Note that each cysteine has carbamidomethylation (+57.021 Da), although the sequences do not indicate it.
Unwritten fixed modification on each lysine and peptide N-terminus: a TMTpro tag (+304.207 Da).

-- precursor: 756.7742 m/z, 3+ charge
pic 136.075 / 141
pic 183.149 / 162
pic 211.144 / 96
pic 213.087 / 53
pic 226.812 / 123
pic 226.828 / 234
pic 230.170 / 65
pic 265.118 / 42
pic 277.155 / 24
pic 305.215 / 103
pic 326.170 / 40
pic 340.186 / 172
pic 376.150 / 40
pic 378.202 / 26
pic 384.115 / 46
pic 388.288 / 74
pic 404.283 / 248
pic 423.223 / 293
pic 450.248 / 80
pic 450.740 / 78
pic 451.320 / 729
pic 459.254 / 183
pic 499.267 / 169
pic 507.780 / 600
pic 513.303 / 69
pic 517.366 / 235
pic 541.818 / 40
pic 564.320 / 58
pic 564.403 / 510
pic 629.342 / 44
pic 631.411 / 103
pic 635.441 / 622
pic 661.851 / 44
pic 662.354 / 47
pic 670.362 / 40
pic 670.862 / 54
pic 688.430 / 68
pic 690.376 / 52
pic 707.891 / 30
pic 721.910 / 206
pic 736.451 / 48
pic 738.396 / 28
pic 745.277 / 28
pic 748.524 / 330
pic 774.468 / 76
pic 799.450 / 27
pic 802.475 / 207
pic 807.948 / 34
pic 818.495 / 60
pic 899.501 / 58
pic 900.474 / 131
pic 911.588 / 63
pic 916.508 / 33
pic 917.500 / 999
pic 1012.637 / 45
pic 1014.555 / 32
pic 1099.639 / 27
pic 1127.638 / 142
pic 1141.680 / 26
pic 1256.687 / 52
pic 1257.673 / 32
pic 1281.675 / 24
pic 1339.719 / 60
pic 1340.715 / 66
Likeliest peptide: VINGNDPIETYLALK
Match probability: 99%
Modifications: only the fixed ones | Theoretical neutral mass: 2267.3022 Da | Intensity explained: 64% | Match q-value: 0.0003 | From protein: 2-oxoisovalerate dehydrogenase subunit alpha (Bd0972, Q6MP90) | Protein's organism: Bdellovibrio bacteriovorus | Precursor neutral mass: 2267.301 Da
Fragment matches:
- 136.08: Y immonium
- 183.15: int(PI-CO)
- 211.14: int(PI)
- 213.09: int(DP)
- 265.12: int(TY)
- 277.16: int(YL)
- 305.22: intact tag
- 326.17: int(DPI)
- 340.19: int(PIE)
- 378.20: int(TYL)
- 404.28: b1
- 451.32: y1
- 517.37: b2
- 564.40: y2
- 631.41: b3
- 635.44: y3
- 688.43: b4
- 748.52: y4
- 802.48: b5
- 900.47: b6-NH3
- 911.59: y5
- 917.50: b6
- 1012.64: y6
- 1014.56: b7
- 1099.64: a8
- 1127.64: b8
- 1141.68: y7
- 1256.69: b9
- 1339.72: b10-H2O
- 1340.72: b10-H2O 13C

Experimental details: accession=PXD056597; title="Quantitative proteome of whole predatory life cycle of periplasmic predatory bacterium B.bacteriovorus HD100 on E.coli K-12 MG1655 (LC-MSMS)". Biological source: Bdellovibrio bacteriovorus HD100. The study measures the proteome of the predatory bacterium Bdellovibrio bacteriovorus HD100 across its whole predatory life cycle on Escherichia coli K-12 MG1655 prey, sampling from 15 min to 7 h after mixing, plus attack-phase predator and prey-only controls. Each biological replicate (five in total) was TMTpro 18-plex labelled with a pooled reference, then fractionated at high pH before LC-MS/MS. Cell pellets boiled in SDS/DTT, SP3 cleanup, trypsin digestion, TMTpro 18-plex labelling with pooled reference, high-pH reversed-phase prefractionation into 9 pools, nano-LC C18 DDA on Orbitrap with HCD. Recorded for this sample: strain: HD100 and K-12 MG1655; material: cell pellet; genotype: wild type; medium: Ca/HEPES buffer. Digestion protease: trypsin. Measured on Orbitrap Fusion Lumos.